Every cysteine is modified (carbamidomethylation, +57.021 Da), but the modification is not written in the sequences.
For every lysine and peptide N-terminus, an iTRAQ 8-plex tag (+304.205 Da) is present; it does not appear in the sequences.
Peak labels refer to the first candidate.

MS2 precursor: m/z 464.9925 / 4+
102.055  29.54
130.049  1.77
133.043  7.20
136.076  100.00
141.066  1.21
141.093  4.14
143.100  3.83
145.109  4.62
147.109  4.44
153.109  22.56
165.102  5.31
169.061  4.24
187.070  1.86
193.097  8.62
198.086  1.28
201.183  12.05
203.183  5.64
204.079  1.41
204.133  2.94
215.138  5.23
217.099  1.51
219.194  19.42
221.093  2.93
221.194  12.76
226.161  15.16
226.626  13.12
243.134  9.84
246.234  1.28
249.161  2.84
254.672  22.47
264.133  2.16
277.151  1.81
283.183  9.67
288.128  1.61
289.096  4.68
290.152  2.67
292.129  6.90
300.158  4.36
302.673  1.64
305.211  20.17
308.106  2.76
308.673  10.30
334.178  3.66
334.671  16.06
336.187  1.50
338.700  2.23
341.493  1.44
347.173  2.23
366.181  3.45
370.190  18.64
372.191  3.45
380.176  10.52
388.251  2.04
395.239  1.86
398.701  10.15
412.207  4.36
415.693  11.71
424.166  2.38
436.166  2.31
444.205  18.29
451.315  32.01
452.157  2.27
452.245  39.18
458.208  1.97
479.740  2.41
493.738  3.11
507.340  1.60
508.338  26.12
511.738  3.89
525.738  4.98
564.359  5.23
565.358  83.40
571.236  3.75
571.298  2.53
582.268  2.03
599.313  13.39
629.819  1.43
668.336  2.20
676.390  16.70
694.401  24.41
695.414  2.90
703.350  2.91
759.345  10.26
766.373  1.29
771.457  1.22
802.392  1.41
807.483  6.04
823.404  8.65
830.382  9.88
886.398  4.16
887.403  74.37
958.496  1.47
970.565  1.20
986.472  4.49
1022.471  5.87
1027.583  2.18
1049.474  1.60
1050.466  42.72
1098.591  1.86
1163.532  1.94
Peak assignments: [(136.076, "immonium Y"), (565.358, "y3"), (887.403, "b5"), (1050.466, "b6"), (452.245, "b1"), (451.315, "y1"), (102.055, "immonium E"), (508.338, "y2"), (694.401, "y4"), (254.672, "y2(2+)"), (305.211, "whole tag"), (676.390, "y4-18"), (226.161, "y1(2+)"), (599.313, "b2"), (759.345, "b3"), (830.382, "b4"), (243.134, "int(LE)"), (283.183, "y3(2+)"), (823.404, "b5-64"), (193.097, "int(GY-28)"), (133.043, "immonium C(cam)"), (292.129, "int(AGY)"), (807.483, "y5"), (1022.471, "a6"), (215.138, "int(LE-28)"), (289.096, "int(CAG)"), (986.472, "b6-64"), (169.061, "int(EG-18)"), (221.093, "int(GY)"), (703.350, "y10(2+)"), (308.106, "int(FC)"), (436.166, "int(FCAG)"), (452.157, "int(CAGY)"), (338.700, "y4-18(2+)"), (1163.532, "b7"), (187.070, "int(EG)"), (1098.591, "y8"), (395.239, "y5-18(2+)"), (277.151, "int(YL)"), (629.819, "y9(2+)")]
Assignment: M[Oxidation]FCAGYLEGGK
Assignment confidence: firm, 99%
Mods: oxidation on M1; Calculated mass: 1855.9422 Da; Mass error: -0.7 ppm; Intensity explained: 69%; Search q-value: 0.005; Protein: Serine protease 1 (PRSS1, P00760); Residues: 183-193; Neutral mass: 1855.941 Da; Order not fixed by the main ion series: none

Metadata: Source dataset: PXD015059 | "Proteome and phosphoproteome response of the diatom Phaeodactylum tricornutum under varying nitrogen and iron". The sample is from Phaeodactylum tricornutum. Sample conditions: material: cells. Protease: trypsin. Data acquired on LTQ Orbitrap Velos.